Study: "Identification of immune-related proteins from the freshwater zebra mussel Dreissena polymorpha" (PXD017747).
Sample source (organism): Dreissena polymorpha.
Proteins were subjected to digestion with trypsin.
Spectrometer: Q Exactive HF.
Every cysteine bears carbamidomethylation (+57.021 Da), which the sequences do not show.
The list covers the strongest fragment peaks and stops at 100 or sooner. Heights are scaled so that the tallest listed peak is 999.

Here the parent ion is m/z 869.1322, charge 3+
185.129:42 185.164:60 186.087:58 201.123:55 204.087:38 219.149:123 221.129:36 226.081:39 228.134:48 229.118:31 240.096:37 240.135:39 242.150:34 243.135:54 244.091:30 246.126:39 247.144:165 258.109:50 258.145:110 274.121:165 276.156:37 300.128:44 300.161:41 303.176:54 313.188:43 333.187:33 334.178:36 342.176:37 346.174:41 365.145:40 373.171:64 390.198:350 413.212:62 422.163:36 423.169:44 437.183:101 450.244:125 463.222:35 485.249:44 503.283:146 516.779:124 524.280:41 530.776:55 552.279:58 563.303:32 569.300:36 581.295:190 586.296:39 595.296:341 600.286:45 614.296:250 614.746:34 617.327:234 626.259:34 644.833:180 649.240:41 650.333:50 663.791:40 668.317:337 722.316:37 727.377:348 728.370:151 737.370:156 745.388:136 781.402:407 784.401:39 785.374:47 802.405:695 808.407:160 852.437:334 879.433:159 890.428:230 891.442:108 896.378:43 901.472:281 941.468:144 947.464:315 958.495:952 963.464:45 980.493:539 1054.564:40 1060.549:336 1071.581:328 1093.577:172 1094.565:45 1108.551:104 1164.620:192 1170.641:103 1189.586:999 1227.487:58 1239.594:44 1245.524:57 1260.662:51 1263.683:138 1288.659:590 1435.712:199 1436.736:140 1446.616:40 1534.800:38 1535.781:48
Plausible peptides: {"SFIHEIYGLEVFVLGVGQNINEK": 0.90}
Chemical formula: C121H185N29O35
Calculated mass: 2604.3588 Da
Precursor error: +6.1 ppm
Matched intensity: 62%
Backbone bonds with an ion: 18 of 22
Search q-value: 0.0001
Source protein: Uncharacterized protein (DPMN_149689, A0A9D4FD58)
Residues: 236-258
Protein's organism: Dreissena polymorpha
Labelled peaks: y2 (276.156); y3 (390.198); y4 (503.283); y5 (617.327); y6 (745.388); y7 (802.405); y8 (901.472); y9 (958.495); y10 (1071.581); y11 (1170.641); b4 (485.249); b5 (614.296); b6 (727.377); b7 (890.428); b8 (947.464); b9 (1060.549); b9(2+) (530.776); b10 (1189.586); b10(2+) (595.296); b11 (1288.659); b11(2+) (644.833); b12 (1435.712); b13 (1534.800); y2-H2O (258.145); y3-NH3 (373.171); y5-H2O(2+) (300.161); y7-H2O (784.401); y7-NH3 (785.374); y9-NH3 (941.468); y10-NH3 (1054.564); b10-H2O(2+) (586.296); a11 (1260.662); int GQ (186.087); int EV-CO (201.123); int VF-CO (219.149); int NE-H2O (226.081); int NI (228.134); int EV (229.118); int EI (243.135); int NE (244.091); int VF (247.144); int GQN (300.128); int IYG (334.178); int NIN (342.176); int GQNI (413.212); int EIYG (463.222)
Probably co-isolated: NSYGGFSSTQDTVVALQALSMFGAR, charge 3, m/z 869.76; its peaks: y3 (303.176); b3 (365.145); y4 (450.244); b6 (626.259); y6 (668.317); y7 (781.402); y8 (852.437); y9 (980.493); y10 (1093.577); y11 (1164.620); y12 (1263.683)